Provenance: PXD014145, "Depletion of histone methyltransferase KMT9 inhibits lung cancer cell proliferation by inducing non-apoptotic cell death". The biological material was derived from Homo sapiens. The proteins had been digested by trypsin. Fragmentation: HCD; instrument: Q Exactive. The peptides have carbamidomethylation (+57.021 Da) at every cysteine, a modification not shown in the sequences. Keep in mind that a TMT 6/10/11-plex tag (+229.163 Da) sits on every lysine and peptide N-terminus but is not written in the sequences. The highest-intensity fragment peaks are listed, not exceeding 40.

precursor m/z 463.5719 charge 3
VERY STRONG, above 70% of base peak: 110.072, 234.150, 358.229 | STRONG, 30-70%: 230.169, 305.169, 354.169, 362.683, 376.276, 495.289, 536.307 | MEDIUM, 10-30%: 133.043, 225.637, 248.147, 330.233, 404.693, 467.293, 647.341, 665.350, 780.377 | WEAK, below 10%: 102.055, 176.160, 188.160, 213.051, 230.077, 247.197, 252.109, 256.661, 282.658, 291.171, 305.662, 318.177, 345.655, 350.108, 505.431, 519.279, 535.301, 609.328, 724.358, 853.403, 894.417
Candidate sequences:
  QHNDECK - almost certain, 99%
Modified residues: only the fixed ones; Calculated monoisotopic mass: 1387.6920 Da; Share of listed intensity explained: 78%; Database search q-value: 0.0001; Protein match: Flap endonuclease 1 (FEN1, P39748); Organism: Homo sapiens; Precursor neutral mass: 1387.694 Da
Peak annotations: y1 (376.276); y2 (536.307); y3 (665.350); y4 (780.377); y5 (894.417); b1 (358.229); b2 (495.289); b2^2 (248.147); b3 (609.328); b3^2 (305.169); b4 (724.358); b4^2 (362.683); b5 (853.403); y2-NH3 (519.279); y3-H2O (647.341); b4-NH3^2 (354.169); a1 (330.233); a2 (467.293); internal-ND (230.077); internal-HN (252.109); imm. E (102.055); imm. H (110.072); imm. C(cam) (133.043); cleaved tag (230.169)